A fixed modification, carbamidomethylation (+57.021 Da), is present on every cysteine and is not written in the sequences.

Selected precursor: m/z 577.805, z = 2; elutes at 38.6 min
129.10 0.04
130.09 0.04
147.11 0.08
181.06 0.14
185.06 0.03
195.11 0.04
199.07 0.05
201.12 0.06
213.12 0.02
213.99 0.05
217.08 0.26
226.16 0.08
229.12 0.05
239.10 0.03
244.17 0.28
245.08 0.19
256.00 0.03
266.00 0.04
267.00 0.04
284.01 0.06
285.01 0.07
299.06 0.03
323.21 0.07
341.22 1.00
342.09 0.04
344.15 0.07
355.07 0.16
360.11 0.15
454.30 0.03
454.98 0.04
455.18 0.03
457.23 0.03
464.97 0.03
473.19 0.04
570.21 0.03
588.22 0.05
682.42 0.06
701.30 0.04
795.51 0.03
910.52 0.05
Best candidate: DEDLDLIPPK - confident
PTMs: none
Formula: C51H83N11O19
Neutral mass: 1153.595 Da
Order not shown by the fragments: D1-E2
Peaks accounted for:
129.10 0.04 [y1-H2O]
130.09 0.04 [y1-NH3]
147.11 0.08 [y1]
181.06 0.14 [n/a]
185.06 0.03 [n/a]
195.11 0.04 [internal PP]
199.07 0.05 [n/a]
201.12 0.06 [internal DL-CO]
213.12 0.02 [n/a]
213.99 0.05 [n/a]
217.08 0.26 [a2]
226.16 0.08 [y2-H2O]
229.12 0.05 [internal DL]
239.10 0.03 [n/a]
244.17 0.28 [y2]
245.08 0.19 [b2]
256.00 0.03 [n/a]
266.00 0.04 [n/a]
267.00 0.04 [n/a]
284.01 0.06 [n/a]
285.01 0.07 [n/a]
299.06 0.03 [n/a]
323.21 0.07 [y3-H2O]
341.22 1.00 [y3]
342.09 0.04 [b3-H2O]
344.15 0.07 [internal DLD]
355.07 0.16 [n/a]
360.11 0.15 [b3]
454.30 0.03 [y4]
454.98 0.04 [n/a]
455.18 0.03 [b4-H2O]
457.23 0.03 [internal DLDL]
464.97 0.03 [n/a]
473.19 0.04 [b4]
570.21 0.03 [b5-H2O]
588.22 0.05 [b5]
682.42 0.06 [y6]
701.30 0.04 [b6]
795.51 0.03 [y7]
910.52 0.05 [y8]

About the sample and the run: The sample material stems from Homo sapiens. The peptide ions were fragmented by HCD.